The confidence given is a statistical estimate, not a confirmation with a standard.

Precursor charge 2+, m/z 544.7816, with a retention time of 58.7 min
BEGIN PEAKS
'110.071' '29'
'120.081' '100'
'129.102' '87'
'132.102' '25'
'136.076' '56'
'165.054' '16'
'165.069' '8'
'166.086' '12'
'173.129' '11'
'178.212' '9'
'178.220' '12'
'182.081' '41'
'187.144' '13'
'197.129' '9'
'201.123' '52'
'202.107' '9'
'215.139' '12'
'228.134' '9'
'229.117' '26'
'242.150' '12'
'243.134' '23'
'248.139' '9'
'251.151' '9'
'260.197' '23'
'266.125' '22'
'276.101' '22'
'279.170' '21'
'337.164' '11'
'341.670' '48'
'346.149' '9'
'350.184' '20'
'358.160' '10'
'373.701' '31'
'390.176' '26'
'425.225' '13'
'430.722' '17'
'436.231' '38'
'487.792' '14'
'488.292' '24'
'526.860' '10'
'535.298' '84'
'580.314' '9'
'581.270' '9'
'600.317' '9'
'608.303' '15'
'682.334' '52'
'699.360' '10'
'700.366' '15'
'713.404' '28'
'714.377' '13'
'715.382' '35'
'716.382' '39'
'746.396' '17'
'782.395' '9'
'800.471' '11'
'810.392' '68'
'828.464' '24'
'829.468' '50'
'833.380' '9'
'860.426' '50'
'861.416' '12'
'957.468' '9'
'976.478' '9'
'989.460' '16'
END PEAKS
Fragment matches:
132.102 → y1 +I
279.170 → y2 +F
266.125 → b2 +HQ
337.164 → b3 +A
436.231 → b4 +V
535.298 → b5 +V
682.334 → b6 +M(+15.99)
341.670 → b6²⁺
810.392 → b7 +Q
957.468 → b8 +F
746.396 → b7-CH4SO
782.395 → a7
110.071 → imm H
120.081 → imm F
Match: HQAVVM(+15.99)QFI, probability 99%
Modified residues: oxidation on M6; Formula: C49H77N13O13S; Calculated mass: 1087.5485 Da; Error: +0.2 ppm; Bond coverage: 7 of 8; Source protein: Hsp90 co-chaperone Cdc37-like 1 (CDC37L1, Q7L3B6); Position in protein: 218-226; Taxon: Homo sapiens; Observed mass: 1087.549 Da

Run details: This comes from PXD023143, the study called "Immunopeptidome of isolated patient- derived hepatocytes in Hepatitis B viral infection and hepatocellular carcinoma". organism=Homo sapiens. Recorded for this sample: extract: HLA-I bound peptides (immunoprecipitation). Note that the peptides were measured with no protease digestion. Which instrument and fragmentation? Orbitrap Fusion Lumos and HCD.